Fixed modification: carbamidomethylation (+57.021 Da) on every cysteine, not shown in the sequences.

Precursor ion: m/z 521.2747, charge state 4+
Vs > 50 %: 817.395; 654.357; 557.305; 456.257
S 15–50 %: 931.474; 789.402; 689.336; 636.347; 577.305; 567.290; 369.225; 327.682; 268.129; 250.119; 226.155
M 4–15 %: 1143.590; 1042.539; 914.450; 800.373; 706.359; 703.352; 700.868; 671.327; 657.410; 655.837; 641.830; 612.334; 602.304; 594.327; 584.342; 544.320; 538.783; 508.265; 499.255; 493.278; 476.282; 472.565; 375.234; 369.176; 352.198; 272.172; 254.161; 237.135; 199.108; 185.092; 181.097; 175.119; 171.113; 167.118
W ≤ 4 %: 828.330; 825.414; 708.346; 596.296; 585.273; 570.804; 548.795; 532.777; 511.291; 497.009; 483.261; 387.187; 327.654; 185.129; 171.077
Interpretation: NPRSFSQPKPSTTPTSPRP (0.99)
Mass error: +2.1 ppm | Backbone bonds with an ion: 10 of 18 | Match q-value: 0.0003 | Protein: Ataxin-2 (Atxn2, O70305) | Taxon: Mus musculus | Observed mass: 2081.070 Da
Fragment ions: 171.113: int TP-CO; 181.097: int TP-H2O; 185.092: int PS; 199.108: int TP; 226.155: int PK; 254.161: y(2)-H2O+; 272.172: y(2)+; 327.682: y(6)++; 352.198: y(3)-NH3+; 369.225: y(3)+; 387.187: int PSTT; 456.257: y(4)+; 511.291: int PKPST; 557.305: y(5)+; 585.273: b(5)-NH3+; 602.304: b(5)+; 612.334: int PKPSTT; 636.347: y(6)-H2O+; 654.357: y(6)+; 671.327: b(6)-H2O+; 689.336: b(6)+; 703.352: int PRSFSQ; 706.359: b(13)-NH3++; 789.402: a(7)+; 800.373: b(7)-NH3+; 817.395: b(7)+; 914.450: b(8)+; 1042.539: b(9)+

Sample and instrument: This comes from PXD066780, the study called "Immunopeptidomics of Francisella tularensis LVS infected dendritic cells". Enzyme: none (no digestion step). What were the spectra measured on? Q Exactive.